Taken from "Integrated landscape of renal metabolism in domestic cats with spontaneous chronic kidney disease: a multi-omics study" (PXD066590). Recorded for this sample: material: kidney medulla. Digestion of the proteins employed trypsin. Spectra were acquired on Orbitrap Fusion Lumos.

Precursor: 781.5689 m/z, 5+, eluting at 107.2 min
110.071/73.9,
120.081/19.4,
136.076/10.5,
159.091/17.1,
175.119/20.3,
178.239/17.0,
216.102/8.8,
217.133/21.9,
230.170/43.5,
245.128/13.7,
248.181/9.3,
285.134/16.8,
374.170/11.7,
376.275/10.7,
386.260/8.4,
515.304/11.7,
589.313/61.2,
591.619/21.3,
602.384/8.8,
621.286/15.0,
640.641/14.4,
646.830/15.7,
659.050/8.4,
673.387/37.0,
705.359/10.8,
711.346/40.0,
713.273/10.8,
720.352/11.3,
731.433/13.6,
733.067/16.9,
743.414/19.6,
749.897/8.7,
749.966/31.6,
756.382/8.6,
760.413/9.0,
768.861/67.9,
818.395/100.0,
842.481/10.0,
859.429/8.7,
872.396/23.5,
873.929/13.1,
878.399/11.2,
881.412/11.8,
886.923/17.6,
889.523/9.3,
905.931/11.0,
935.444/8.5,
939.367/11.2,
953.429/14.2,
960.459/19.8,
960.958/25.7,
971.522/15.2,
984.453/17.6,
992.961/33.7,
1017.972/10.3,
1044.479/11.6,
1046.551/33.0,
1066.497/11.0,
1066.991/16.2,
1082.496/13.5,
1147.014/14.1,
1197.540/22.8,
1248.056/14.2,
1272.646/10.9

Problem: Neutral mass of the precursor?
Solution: 3902.808 Da, calculated as (m/z − 1.00728) × 5.

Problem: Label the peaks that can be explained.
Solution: H immonium = 110.071; F immonium = 120.081; W immonium = 159.091; y1 = 175.119; intact tag = 230.170; y2-NH3 = 245.128; int(FH) = 285.134; int(PFE) = 374.170; y10 2+ = 589.313; y15 3+ = 591.619; int(K(tmt)PF) = 602.384; y5 = 621.286; y16 3+ = 640.641; y11 2+ = 646.830; b3 = 673.387; b9 2+ = 705.359; y12 2+ = 711.346; y6 = 720.352; int(EK(tmt)PF) = 731.433; y13 2+ = 768.861; y14 2+ = 818.395; y7-NH3 = 859.429; y15 2+ = 886.923; b13 2+ = 935.444; y24 3+ = 953.429; y16 2+ = 960.459; y16 2+ isotope = 960.958; b14-NH3 2+ = 984.453; b14 2+ = 992.961; y17 2+ = 1017.972; b6 = 1046.551; b15 2+ = 1066.497; b15 2+ isotope = 1066.991; y18 2+ = 1082.496; y19 2+ = 1147.014; y20 2+ = 1197.540; y21 2+ = 1248.056; b8 = 1272.646

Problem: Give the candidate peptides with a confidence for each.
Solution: {"WEK(tmt)PFEPEHTTEEDFHVDEDTTVRVPMMSR": 0.99}

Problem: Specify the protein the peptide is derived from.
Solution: Serpin domain-containing protein (SERPINA4, A0ABI7Y024), residues 285 to 314.

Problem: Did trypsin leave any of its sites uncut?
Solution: Yes: after R24 (1 in all).

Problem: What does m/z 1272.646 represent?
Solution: The ion observed at m/z 1272.646 is b8. It represents the first 8 residues (WEKPFEPE), charge 1+.

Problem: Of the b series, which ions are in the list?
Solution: b3, b6, b8, b9, b13, b14 and b15.